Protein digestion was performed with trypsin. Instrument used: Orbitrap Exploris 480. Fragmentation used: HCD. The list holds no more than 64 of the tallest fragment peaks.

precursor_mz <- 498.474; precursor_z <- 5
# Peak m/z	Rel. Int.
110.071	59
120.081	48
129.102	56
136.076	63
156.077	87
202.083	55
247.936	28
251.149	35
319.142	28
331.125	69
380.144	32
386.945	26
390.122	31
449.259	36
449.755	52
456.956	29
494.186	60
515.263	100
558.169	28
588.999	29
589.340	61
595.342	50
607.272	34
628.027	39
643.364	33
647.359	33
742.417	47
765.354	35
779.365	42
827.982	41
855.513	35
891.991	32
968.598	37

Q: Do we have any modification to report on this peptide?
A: None.

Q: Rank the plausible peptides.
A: NSEYLVENALHLHLIVKPVYH (confidence 0.99)

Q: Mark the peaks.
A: y4 515.26, y1 156.08, b3 331.13, imm(Y) 136.08, b4 494.19, imm(H) 110.07, b2 202.08, y6 742.42, y16+++ 628.03, y8 968.60, int LH 251.15, y7 855.51, b5 607.27, y5 643.36, int SEY 380.14, y15++ 891.99, y2 319.14

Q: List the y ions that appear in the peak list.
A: y1, y2, y4, y5, y6, y7, y8, y15 and y16.